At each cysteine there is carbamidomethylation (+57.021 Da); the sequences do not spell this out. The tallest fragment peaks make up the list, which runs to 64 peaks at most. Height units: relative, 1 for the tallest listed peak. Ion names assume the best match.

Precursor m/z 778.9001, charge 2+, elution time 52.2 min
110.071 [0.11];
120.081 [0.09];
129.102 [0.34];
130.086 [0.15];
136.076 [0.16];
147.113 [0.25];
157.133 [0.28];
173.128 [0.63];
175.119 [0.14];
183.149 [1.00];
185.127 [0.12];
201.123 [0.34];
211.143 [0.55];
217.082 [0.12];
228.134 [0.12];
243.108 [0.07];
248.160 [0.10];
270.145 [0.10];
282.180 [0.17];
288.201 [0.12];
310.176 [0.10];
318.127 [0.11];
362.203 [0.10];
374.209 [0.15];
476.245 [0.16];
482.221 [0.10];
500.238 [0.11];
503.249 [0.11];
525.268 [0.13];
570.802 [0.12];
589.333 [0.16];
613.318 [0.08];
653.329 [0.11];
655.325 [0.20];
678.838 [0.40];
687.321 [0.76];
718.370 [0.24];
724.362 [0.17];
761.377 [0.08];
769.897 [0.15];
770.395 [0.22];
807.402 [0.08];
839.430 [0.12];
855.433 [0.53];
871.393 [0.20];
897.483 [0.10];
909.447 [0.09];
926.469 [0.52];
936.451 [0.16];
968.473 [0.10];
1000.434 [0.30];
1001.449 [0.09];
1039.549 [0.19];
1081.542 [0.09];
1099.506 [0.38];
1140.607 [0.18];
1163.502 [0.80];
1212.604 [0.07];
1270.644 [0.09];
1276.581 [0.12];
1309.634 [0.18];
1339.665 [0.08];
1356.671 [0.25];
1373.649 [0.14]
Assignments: 147.113 is y1; 248.160 is y2; 362.203 is y3; 476.245 is y4; 589.333 is y5; 718.370 is y6; 855.433 is y7; 926.469 is y8; 1039.549 is y9; 1140.607 is y10; 570.802 is y10^2; 1356.671 is y12; 678.838 is y12^2; 201.123 is b2; 839.430 is b8; 968.473 is b9; 1081.542 is b10; 1309.634 is b12; 655.325 is b12^2; 129.102 is y1-H2O; 130.086 is y1-NH3; 909.447 is y8-NH3; 1339.665 is y12-NH3; 270.145 is b3-H2O; 500.238 is b5-H2O; 613.318 is b6-H2O; 173.128 is a2; 769.897 is parent-H2O^2; 770.395 is parent-NH3^2; 217.082 is SE internal; 228.134 is LN internal; 318.127 is SET internal; 110.071 is immonium H
Possible peptides:
  SLSETLAHELNNTK - 0.99
Molecular formula: C65H109N19O25; Calculated monoisotopic mass: 1555.7842 Da; Intensity explained: 49%; Backbone bonds with an ion: 11 of 13; Order not fixed by the main ion series: S1-L2, S3-E4
Looks chimeric with: ALPIYEM(ox)AQNTYK, 2+, precursor 779.38. Ions: 185.127 is b2; 282.180 is b3; 310.176 is y2; 525.268 is y4; 653.329 is y5; 724.362 is y6; 871.393 is y7; 1000.434 is y8; 1163.502 is y9; 1276.581 is y10

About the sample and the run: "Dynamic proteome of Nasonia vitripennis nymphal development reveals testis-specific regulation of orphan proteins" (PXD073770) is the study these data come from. In terms of species, the sample is from Nasonia vitripennis. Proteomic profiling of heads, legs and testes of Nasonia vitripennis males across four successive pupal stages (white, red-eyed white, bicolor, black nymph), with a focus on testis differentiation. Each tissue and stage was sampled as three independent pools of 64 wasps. Proteolytic enzyme: trypsin. Instrument of acquisition: Q Exactive HF.